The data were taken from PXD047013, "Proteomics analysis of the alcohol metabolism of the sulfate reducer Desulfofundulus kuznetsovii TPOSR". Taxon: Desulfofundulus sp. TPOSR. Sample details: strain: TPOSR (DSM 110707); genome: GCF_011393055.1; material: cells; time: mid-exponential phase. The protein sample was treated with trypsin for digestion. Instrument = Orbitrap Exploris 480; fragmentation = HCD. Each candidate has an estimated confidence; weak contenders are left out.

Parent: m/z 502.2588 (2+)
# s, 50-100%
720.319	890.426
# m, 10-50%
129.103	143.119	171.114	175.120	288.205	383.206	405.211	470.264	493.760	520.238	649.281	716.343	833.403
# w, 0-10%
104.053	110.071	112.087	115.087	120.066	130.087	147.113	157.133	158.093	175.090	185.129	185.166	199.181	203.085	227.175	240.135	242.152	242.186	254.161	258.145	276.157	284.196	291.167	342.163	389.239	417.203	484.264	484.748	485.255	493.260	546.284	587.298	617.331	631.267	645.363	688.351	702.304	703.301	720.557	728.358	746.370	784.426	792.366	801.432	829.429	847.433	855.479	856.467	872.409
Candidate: LGIAEDNSGK
Confidence: 99%
Modified residues: none; Molecular formula: C41H70N12O17; Calculated mass: 1002.4982 Da; Share of listed intensity explained: 52%; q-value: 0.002; Neutral mass: 1002.503 Da; Stretches of unproven order: S8-G9
Explained peaks: 147.113 y1; 291.167 y3; 405.211 y4; 520.238 y5; 649.281 y6; 720.319 y7; 833.403 y8; 417.203 y8^2; 890.426 y9; 171.114 b2; 284.196 b3; 129.103 y1-18; 130.087 y1-17; 631.267 y6-18; 702.304 y7-18; 872.409 y9-18; 143.119 a2; 157.133 internal IA-28; 185.129 internal IA; 242.152 internal GIA